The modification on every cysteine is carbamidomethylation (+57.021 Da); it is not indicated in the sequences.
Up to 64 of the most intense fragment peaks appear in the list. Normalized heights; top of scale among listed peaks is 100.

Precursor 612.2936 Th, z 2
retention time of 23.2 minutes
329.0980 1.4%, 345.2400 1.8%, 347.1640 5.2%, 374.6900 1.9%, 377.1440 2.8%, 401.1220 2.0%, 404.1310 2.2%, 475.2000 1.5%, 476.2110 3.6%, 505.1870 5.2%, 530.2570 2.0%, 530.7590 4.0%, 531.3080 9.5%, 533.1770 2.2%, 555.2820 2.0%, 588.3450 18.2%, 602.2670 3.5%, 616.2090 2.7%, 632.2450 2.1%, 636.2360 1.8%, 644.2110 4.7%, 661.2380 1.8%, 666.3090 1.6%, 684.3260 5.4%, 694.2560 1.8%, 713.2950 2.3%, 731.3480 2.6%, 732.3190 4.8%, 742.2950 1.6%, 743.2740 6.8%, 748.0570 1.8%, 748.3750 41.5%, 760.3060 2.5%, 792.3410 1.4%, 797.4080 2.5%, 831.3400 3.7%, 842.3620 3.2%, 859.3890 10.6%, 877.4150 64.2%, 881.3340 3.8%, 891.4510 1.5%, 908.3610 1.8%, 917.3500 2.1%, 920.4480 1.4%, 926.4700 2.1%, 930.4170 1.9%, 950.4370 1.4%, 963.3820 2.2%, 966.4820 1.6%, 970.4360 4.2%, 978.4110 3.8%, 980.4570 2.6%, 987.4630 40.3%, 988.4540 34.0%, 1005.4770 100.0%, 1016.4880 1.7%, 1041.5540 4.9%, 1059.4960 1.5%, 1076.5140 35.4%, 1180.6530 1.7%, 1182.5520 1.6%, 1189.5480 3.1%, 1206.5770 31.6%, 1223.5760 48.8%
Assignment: FAQECGWVVK
Match probability: 99%
Calculated mass: 1222.5805 Da
Backbone bonds with an ion: 7 of 9
Taxon: Periconia digitata
Order not fixed by the main ion series: G6-W7, V9-K10
Peak labels: 345.2400 y3; 347.1640 b3; 374.6900 y6++; 476.2110 b4; 533.1770 internal ECGW; 588.3450 y5; 636.2360 b5; 731.3480 y6-NH3; 748.3750 y6; 877.4150 y7; 978.4110 b8; 987.4630 y8-H2O; 988.4540 y8-NH3; 1005.4770 y8; 1059.4960 y9-NH3; 1076.5140 y9; 1223.5760 precursor

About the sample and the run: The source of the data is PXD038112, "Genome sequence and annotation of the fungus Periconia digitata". Species sampled: Periconia digitata. The enzyme used for digestion was trypsin. Source instrument: timsTOF Pro.